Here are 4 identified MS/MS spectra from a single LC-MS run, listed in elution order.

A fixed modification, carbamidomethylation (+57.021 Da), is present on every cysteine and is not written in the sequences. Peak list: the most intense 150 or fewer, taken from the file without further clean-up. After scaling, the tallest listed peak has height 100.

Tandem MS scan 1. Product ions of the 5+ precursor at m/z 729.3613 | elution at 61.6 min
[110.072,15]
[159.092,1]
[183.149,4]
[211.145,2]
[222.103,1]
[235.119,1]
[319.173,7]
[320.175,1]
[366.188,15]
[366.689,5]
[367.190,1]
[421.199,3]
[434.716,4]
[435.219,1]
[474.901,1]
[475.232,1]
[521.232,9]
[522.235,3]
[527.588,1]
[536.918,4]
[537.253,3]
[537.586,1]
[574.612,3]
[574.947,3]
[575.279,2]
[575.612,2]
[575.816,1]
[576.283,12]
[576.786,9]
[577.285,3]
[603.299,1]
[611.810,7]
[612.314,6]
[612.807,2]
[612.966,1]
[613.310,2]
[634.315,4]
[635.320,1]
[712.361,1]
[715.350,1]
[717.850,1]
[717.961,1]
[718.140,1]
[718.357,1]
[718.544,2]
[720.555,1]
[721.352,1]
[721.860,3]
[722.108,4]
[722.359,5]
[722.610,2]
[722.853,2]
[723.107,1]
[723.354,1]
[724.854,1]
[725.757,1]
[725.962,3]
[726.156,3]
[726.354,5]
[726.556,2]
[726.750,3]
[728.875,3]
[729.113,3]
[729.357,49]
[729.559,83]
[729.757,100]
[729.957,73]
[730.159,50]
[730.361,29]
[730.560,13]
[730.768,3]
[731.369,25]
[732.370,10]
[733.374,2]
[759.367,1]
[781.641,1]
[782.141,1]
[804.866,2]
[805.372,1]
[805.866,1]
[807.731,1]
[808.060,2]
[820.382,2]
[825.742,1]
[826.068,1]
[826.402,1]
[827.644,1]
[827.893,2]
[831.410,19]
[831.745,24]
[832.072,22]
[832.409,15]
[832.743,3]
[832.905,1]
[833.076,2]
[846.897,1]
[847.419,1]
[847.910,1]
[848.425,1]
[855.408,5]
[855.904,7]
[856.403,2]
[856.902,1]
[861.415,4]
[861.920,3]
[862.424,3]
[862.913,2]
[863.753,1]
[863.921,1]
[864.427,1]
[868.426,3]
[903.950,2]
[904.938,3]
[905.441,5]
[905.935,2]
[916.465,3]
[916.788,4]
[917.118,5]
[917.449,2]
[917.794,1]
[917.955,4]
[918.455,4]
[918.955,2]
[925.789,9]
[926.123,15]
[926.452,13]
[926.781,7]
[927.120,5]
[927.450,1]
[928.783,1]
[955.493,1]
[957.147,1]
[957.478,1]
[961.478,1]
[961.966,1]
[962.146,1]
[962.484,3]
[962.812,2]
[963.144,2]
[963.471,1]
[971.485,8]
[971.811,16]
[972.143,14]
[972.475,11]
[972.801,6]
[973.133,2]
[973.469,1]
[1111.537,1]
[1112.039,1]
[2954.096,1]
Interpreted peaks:
319.173: y3 +GSR
521.232: y5 +SD
634.315: y6 +L
366.188: y7^2 +P
868.426: y8 +H
434.716: y8^2
576.283: y10^2 +PW
474.901: y12^3 +RD
855.408: y15^2 +ATD
904.938: y16^2 +V
961.478: y17^2 +L
807.731: y21^3
611.810: b10^2
724.854: b12^2 +PE
804.866: b13^2 +C
536.918: b13^3
861.415: b14^2 +L
574.612: b14^3
917.955: b15^2 +L
831.410: b21^3
863.753: b22^3 +P
925.789: b23^3 +W
846.897: y15-17^2
820.382: b7-18
603.299: b10-17^2
725.757: parent-18^5
725.962: parent-17^5
729.357: parent^5
183.149: int(PL-28)
211.145: int(PL)
235.119: int(HP)
421.199: int(PWH)
110.072: imm. H
159.092: imm. W
320.175: y3 iso1
366.689: y7^2 iso1
367.190: y7^2 iso2
435.219: y8^2 iso1
475.232: y12^3 iso1
522.235: y5 iso1
537.253: b13^3 iso1
537.586: b13^3 iso2
574.947: b14^3 iso1
575.279: b14^3 iso2
575.612: b14^3 iso3
576.786: y10^2 iso1
577.285: y10^2 iso2
612.314: b10^2 iso1
635.320: y6 iso1
726.156: parent-17^5 iso1
726.354: parent-17^5 iso2
726.556: parent-17^5 iso3
729.559: parent^5 iso1
729.757: parent^5 iso2
729.957: parent^5 iso3
805.372: b13^2 iso1
808.060: y21^3 iso1
831.745: b21^3 iso1
832.072: b21^3 iso2
832.409: b21^3 iso3
855.904: y15^2 iso1
856.403: y15^2 iso2
856.902: y15^2 iso3
861.920: b14^2 iso1
862.424: b14^2 iso2
905.441: y16^2 iso1
905.935: y16^2 iso2
918.455: b15^2 iso1
918.955: b15^2 iso2
926.123: b23^3 iso1
926.452: b23^3 iso2
926.781: b23^3 iso3
Ranked matches:
1) LREACAHLRDPECLLVATDRDPWHPLSDGSR [99%]
Mods: only the fixed ones | Precursor mass error: +3.3 ppm | Protein's organism: Homo sapiens

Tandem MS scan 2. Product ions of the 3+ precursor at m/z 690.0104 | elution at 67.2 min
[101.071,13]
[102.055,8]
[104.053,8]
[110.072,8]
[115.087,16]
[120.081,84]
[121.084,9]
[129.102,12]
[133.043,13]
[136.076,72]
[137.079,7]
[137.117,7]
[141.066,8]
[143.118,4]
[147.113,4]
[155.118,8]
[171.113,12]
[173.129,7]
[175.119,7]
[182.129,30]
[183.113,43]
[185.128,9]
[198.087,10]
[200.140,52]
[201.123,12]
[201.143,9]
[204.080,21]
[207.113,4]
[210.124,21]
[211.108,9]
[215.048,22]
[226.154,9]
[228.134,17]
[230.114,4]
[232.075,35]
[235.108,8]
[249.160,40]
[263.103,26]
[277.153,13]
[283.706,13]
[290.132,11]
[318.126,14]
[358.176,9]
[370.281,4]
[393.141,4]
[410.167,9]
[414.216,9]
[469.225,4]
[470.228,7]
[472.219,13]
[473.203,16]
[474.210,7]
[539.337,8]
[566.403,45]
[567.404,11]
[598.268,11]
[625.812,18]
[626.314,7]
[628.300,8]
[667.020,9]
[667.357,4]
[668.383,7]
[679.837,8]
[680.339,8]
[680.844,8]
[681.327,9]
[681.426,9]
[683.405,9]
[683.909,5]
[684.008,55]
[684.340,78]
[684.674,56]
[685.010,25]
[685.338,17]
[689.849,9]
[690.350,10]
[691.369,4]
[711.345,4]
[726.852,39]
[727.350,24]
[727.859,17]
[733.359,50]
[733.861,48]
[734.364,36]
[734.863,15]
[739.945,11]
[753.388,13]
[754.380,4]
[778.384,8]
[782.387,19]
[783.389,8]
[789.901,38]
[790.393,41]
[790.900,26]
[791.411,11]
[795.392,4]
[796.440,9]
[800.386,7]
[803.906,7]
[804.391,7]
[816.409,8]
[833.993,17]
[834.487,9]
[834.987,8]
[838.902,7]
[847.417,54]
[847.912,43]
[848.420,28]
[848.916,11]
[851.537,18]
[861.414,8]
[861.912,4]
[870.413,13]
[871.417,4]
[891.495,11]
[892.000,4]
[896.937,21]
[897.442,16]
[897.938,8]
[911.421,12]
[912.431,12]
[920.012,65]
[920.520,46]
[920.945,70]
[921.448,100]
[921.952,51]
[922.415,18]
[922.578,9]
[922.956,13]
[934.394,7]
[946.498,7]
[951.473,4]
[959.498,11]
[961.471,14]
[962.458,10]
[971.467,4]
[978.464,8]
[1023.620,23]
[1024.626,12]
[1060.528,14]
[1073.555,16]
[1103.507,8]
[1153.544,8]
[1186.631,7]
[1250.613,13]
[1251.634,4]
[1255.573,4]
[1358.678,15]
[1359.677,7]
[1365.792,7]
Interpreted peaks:
175.119: y1 +R
469.225: y3 +MY
598.268: y4 +E
711.345: y5 +L
782.387: y6 +A
911.421: y7 +E
1250.613: y11
625.812: y11^2
733.359: y13^2 +SQ
789.901: y14^2 +L
847.417: y15^2 +D
920.945: y16^2 +F
228.134: b2 +QV
681.327: y12-17^2
838.902: y15-17^2
961.471: y17-18^2
210.124: b2-18
211.108: b2-17
358.176: b3-17
472.219: b4-18
473.203: b4-17
800.386: b7-18
791.411: b15-18^2
101.071: a1
200.140: a2
684.008: parent-18^3
684.340: parent-17^3
173.129: int(LS-28)
183.113: int(LS-18)
185.128: int(AL)
201.123: int(LS)
226.154: int(PK)
235.108: int(FD-28)
263.103: int(FD)
102.055: imm. E
104.053: imm. M
120.081: imm. F
136.076: imm. Y
121.084: imm. F iso1
137.079: imm. Y iso1
201.143: a2 iso1
474.210: b4-17 iso1
626.314: y11^2 iso1
684.674: parent-17^3 iso1
685.010: parent-17^3 iso2
733.861: y13^2 iso1
734.364: y13^2 iso2
734.863: y13^2 iso3
783.389: y6 iso1
847.912: y15^2 iso1
848.420: y15^2 iso2
848.916: y15^2 iso3
912.431: y7 iso1
921.448: y16^2 iso1
921.952: y16^2 iso2
Ranked matches:
1) QVFDLSQGGPKEALEMYR [99%]
Mods: none | Precursor mass error: -0.1 ppm | Protein's organism: Homo sapiens

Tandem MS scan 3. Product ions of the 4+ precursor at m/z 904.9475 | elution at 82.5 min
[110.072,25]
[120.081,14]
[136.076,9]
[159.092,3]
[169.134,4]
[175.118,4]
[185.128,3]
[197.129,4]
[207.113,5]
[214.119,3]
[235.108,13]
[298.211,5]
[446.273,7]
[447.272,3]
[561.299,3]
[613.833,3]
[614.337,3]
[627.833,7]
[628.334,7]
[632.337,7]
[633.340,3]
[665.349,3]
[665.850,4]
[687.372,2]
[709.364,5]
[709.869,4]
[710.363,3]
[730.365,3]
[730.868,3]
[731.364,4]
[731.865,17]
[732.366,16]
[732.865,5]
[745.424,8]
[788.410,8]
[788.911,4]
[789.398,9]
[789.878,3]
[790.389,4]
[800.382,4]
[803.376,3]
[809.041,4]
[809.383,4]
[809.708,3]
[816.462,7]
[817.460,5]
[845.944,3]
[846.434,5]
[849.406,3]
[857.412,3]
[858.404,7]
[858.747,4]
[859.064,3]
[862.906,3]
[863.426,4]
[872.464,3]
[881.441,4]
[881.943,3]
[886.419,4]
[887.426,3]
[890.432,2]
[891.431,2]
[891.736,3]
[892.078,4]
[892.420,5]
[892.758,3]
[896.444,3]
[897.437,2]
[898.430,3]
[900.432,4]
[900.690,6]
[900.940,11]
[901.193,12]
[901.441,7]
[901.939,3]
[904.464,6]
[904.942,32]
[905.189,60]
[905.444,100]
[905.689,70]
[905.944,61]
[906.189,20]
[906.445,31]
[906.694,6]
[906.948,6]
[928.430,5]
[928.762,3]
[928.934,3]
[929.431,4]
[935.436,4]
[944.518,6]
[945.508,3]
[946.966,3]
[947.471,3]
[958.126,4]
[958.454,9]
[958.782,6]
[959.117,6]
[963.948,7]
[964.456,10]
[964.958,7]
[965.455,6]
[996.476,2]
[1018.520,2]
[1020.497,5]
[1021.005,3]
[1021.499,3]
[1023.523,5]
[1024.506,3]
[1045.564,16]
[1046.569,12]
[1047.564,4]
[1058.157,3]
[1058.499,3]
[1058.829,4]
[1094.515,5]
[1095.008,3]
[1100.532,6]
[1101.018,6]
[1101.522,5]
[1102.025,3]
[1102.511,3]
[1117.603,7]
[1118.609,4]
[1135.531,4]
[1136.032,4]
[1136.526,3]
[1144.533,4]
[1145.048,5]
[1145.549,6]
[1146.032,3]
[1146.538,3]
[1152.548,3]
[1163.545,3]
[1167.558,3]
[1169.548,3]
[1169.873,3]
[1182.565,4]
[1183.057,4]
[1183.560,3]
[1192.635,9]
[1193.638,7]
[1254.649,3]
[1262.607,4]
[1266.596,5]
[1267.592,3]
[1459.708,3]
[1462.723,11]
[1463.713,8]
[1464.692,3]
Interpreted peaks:
175.118: y1 +R
446.273: y4 +ASL
561.299: y5 +D
632.337: y6 +A
745.424: y7 +L
816.462: y8 +A
944.518: y9 +Q
1045.564: y10 +T
1192.635: y11 +F
665.349: y12^2 +H
845.944: y15^2 +PYT
881.441: y16^2 +A
946.966: y17^2 +M
1020.497: y18^2 +F
1100.532: y19^2 +C
687.372: b7
1117.603: b11
1254.649: b12 +H
627.833: b12^2
709.364: b13^2 +Y
862.906: b15^2 +CF
928.430: b16^2 +M
963.948: b17^2 +A
1144.533: b20^2 +PYT
809.041: b21^3 +H
891.736: b23^3 +FT
958.126: b25^3 +QA
614.337: y6-18
788.410: y14-18^2
1135.531: b20-18^2
900.432: parent-18^4
900.690: parent-17^4
904.942: parent^4
185.128: int(AL)
110.072: imm. H
120.081: imm. F
136.076: imm. Y
447.272: y4 iso1
628.334: b12^2 iso1
633.340: y6 iso1
665.850: y12^2 iso1
709.869: b13^2 iso1
788.911: y14-18^2 iso1
817.460: y8 iso1
881.943: y16^2 iso1
892.078: b23^3 iso1
892.420: b23^3 iso2
892.758: b23^3 iso3
900.940: parent-17^4 iso1
901.193: parent-17^4 iso2
901.441: parent-17^4 iso3
905.189: parent^4 iso1
905.444: parent^4 iso2
905.689: parent^4 iso3
928.934: b16^2 iso1
929.431: b16^2 iso2
947.471: y17^2 iso1
958.454: b25^3 iso1
958.782: b25^3 iso2
959.117: b25^3 iso3
964.456: b17^2 iso1
964.958: b17^2 iso2
965.455: b17^2 iso3
1021.005: y18^2 iso1
1021.499: y18^2 iso2
1046.569: y10 iso1
1047.564: y10 iso2
1118.609: b11 iso1
1136.032: b20-18^2 iso1
1136.526: b20-18^2 iso2
1193.638: y11 iso1
Ranked matches:
1) LGSSSVRPGLYHYCFMAPYTHFTQALADASLR [99%]
Mods: only the fixed ones | Precursor mass error: +6.0 ppm | Protein's organism: Homo sapiens

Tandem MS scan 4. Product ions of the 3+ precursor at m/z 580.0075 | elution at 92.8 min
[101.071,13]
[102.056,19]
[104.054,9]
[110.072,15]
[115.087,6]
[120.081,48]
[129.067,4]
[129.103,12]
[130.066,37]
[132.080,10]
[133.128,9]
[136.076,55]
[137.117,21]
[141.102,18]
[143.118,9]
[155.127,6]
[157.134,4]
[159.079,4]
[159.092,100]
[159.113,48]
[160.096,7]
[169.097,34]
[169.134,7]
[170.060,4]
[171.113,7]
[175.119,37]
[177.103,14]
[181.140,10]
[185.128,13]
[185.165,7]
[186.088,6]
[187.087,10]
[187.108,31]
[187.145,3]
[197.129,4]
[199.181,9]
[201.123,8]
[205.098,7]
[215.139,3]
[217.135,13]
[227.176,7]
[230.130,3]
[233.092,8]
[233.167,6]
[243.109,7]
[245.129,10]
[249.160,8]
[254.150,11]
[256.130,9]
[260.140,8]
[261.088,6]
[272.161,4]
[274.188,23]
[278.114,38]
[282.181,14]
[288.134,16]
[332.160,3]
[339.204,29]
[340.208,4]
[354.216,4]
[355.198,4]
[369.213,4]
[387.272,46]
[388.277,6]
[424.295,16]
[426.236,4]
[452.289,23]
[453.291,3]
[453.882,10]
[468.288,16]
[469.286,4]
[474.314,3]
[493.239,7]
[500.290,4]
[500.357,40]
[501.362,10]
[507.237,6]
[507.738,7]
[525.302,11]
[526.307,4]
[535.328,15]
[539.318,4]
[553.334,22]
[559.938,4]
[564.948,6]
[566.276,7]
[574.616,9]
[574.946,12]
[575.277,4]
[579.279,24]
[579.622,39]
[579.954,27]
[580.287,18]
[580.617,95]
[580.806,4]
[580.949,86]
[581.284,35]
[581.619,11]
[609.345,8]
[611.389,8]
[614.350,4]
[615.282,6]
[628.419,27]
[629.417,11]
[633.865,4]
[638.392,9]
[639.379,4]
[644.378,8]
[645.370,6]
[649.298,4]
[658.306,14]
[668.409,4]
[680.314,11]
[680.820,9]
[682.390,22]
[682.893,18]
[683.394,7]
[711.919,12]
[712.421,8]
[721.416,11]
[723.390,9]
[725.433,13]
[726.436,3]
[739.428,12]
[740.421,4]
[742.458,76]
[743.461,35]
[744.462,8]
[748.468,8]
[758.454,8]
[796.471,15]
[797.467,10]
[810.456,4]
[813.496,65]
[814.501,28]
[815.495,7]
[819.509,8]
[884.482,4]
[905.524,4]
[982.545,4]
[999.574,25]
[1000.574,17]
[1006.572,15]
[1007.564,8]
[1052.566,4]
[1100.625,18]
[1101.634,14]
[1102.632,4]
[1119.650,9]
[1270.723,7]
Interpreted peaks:
175.119: y1 +R
274.188: y2 +V
387.272: y3 +L
500.357: y4 +L
628.419: y5 +Q
742.458: y6 +N
813.496: y7 +A
999.574: y8 +W
500.290: y8^2
1100.625: y9 +T
1270.723: y11 +GI
187.108: b2 +VS
355.198: b4 +PA
468.288: b5 +L
525.302: b6 +G
638.392: b7 +I
611.389: y5-17
725.433: y6-17
796.471: y7-17
982.545: y8-17
169.097: b2-18
159.113: a2
143.118: int(LG-28)
157.134: int(AL-28)
171.113: int(LG)
185.128: int(AL)
186.088: int(AN)
187.145: int(IT-28)
197.129: int(IT-18)
199.181: int(LL-28)
215.139: int(IT)
227.176: int(LL)
243.109: int(NQ)
254.150: int(GIT-18)
256.130: int(SPA)
260.140: int(TW-28)
272.161: int(GIT)
282.181: int(PAL)
288.134: int(TW)
339.204: int(PALG)
369.213: int(SPAL)
452.289: int(PALGI)
553.334: int(PALGIT)
101.071: imm. Q
159.092: imm. W
160.096: imm. W iso1
340.208: int(PALG) iso1
388.277: y3 iso1
453.291: int(PALGI) iso1
501.362: y4 iso1
526.307: b6 iso1
629.417: y5 iso1
726.436: y6-17 iso1
743.461: y6 iso1
744.462: y6 iso2
814.501: y7 iso1
1000.574: y8 iso1
1101.634: y9 iso1
1102.632: y9 iso2
Ranked matches:
1) VSPALGITWANQLLVR [99%]
Mods: none | Precursor mass error: +4.0 ppm | Protein's organism: Homo sapiens
Another precursor seems to contribute: YNVPFLTFINKLDR/3 at m/z 580.66, with b2 278.114, y5 645.370, y6 758.454, y7 905.524, y8 1006.572, y9 1119.650

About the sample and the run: The sample was obtained from Homo sapiens. Experimental condition: extract: whole proteome; method: triplex SILAC (light/medium/heavy), basic reversed-phase fractionation, Q Exactive; silac mix: light DMSO, medium lenalidomide 1 uM, heavy lenalidomide 10 uM; fraction: 11. The proteins underwent trypsin digestion. Fragmentation by HCD.